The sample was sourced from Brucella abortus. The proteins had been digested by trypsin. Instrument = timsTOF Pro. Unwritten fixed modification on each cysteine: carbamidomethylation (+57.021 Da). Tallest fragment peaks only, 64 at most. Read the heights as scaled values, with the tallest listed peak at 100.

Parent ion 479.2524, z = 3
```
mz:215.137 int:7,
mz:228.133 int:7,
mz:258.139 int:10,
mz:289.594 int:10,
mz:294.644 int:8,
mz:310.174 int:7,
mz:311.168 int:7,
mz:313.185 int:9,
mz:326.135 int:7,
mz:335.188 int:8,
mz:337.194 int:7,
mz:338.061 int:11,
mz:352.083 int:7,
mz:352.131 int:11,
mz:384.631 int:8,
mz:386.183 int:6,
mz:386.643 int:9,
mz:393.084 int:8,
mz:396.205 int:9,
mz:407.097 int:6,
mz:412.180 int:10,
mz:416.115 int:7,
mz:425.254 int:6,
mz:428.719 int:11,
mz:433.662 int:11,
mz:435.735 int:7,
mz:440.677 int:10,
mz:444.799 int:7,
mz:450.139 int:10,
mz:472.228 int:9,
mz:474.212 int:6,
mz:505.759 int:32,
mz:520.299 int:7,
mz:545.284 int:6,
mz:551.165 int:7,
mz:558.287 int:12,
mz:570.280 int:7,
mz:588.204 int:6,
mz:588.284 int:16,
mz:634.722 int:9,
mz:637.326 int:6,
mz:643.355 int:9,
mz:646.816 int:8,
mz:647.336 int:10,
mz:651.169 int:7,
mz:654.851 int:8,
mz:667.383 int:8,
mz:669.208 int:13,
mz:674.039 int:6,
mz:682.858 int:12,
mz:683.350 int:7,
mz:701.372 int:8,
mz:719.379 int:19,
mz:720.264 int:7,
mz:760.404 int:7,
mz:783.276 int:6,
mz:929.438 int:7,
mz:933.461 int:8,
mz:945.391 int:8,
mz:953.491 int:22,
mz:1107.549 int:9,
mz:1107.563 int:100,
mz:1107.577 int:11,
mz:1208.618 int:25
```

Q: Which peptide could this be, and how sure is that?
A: {"AGVTPGPHAQIMEK": "99%"}

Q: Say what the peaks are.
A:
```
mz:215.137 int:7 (unassigned),
mz:228.133 int:7 (b3),
mz:258.139 int:10 (unassigned),
mz:289.594 int:10 (unassigned),
mz:294.644 int:8 (unassigned),
mz:310.174 int:7 (unassigned),
mz:311.168 int:7 (b4-H2O),
mz:313.185 int:9 (internal AQI),
mz:326.135 int:7 (unassigned),
mz:335.188 int:8 (unassigned),
mz:337.194 int:7 (unassigned),
mz:338.061 int:11 (unassigned),
mz:352.083 int:7 (unassigned),
mz:352.131 int:11 (unassigned),
mz:384.631 int:8 (unassigned),
mz:386.183 int:6 (unassigned),
mz:386.643 int:9 (unassigned),
mz:393.084 int:8 (unassigned),
mz:396.205 int:9 (unassigned),
mz:407.097 int:6 (unassigned),
mz:412.180 int:10 (unassigned),
mz:416.115 int:7 (unassigned),
mz:425.254 int:6 (unassigned),
mz:428.719 int:11 (y7^2+),
mz:433.662 int:11 (unassigned),
mz:435.735 int:7 (unassigned),
mz:440.677 int:10 (unassigned),
mz:444.799 int:7 (unassigned),
mz:450.139 int:10 (unassigned),
mz:472.228 int:9 (unassigned),
mz:474.212 int:6 (unassigned),
mz:505.759 int:32 (y9^2+),
mz:520.299 int:7 (unassigned),
mz:545.284 int:6 (y10-H2O^2+),
mz:551.165 int:7 (unassigned),
mz:558.287 int:12 (unassigned),
mz:570.280 int:7 (unassigned),
mz:588.204 int:6 (unassigned),
mz:588.284 int:16 (unassigned),
mz:634.722 int:9 (unassigned),
mz:637.326 int:6 (unassigned),
mz:643.355 int:9 (unassigned),
mz:646.816 int:8 (unassigned),
mz:647.336 int:10 (unassigned),
mz:651.169 int:7 (unassigned),
mz:654.851 int:8 (unassigned),
mz:667.383 int:8 (unassigned),
mz:669.208 int:13 (unassigned),
mz:674.039 int:6 (unassigned),
mz:682.858 int:12 (y13^2+),
mz:683.350 int:7 (unassigned),
mz:701.372 int:8 (y6-H2O),
mz:719.379 int:19 (y6),
mz:720.264 int:7 (unassigned),
mz:760.404 int:7 (unassigned),
mz:783.276 int:6 (unassigned),
mz:929.438 int:7 (unassigned),
mz:933.461 int:8 (unassigned),
mz:945.391 int:8 (unassigned),
mz:953.491 int:22 (y8),
mz:1107.549 int:9 (unassigned),
mz:1107.563 int:100 (y10),
mz:1107.577 int:11 (unassigned),
mz:1208.618 int:25 (y11)
```

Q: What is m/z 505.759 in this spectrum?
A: m/z 505.759 represents y9^2+, namely the last 9 residues (GPHAQIMEK), charge 2+.

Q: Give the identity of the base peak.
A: That peak, m/z 1107.563, is y10: the last 10 residues (PGPHAQIMEK), charge 1+.

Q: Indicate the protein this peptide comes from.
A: Lipoprotein, YaeC family (BruAb1_2148, Q57A91), residues 26 to 39.

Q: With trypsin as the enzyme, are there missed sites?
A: Missed cleavages: none.